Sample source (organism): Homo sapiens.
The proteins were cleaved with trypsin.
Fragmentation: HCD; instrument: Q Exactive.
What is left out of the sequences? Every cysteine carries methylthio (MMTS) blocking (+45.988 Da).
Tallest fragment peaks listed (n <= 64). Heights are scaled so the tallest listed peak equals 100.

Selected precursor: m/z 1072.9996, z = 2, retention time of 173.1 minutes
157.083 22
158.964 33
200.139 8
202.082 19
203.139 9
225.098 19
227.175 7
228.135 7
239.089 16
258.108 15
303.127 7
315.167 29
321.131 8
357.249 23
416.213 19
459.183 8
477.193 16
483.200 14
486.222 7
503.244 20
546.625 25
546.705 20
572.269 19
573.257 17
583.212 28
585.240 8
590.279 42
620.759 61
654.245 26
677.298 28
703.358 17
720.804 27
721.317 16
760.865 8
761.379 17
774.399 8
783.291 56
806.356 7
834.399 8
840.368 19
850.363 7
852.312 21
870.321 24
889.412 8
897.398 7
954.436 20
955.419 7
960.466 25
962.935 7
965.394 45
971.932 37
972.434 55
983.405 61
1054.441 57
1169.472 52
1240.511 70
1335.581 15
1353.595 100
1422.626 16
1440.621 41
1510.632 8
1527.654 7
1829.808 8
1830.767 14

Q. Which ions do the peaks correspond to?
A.
b13 1353.595
b12 1240.511
b12^2+ 620.759
b9 983.405
b10 1054.441
b7 783.291
b19^2+ isotope 972.434
b11 1169.472
b9-H2O 965.394
b14 1440.621
b19^2+ 971.932
internal SNI 315.167
b5 583.212
b13^2+ 677.298
b6 654.245
b8 870.321
b8-H2O 852.312
internal SN 202.082
b2 225.098
internal TSNI 416.213
b14-H2O 1422.626
internal ADA 258.108
b13-H2O 1335.581
y2 203.139
y8-H2O 774.399
internal NI-CO 200.139
b11^2+ 585.240
b15-NH3 1510.632
internal NI 228.135
b19-H2O^2+ 962.935
internal IL 227.175
b15 1527.654

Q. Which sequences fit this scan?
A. HSDNEAESIADALSSTSNILA
Probability correct: 0.99